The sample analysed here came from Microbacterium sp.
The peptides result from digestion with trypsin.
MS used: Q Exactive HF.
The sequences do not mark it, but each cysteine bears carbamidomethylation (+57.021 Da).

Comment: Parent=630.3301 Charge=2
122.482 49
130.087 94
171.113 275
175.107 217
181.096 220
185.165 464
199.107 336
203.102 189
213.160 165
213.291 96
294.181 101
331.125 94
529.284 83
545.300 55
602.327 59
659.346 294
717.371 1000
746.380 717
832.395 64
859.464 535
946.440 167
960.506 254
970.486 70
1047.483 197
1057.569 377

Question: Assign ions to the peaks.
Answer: 545.300 y4; 602.327 y5; 659.346 y6; 746.380 y7; 859.464 y8; 960.506 y9; 1057.569 y10; 529.284 y10++; 203.102 b2; 175.107 a2; 171.113 int. TP-CO; 181.096 int. TP-H2O; 199.107 int. TP; 331.125 int. SGGE

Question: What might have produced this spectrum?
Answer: {"TTPTLSGGELQR": "90%"}
Another precursor seems to contribute: VLTNDPGTGVMR, 2+, precursor 630.33. Ions: 213.160 b2; 717.371 y7; 832.395 y8; 946.440 y9; 1047.483 y10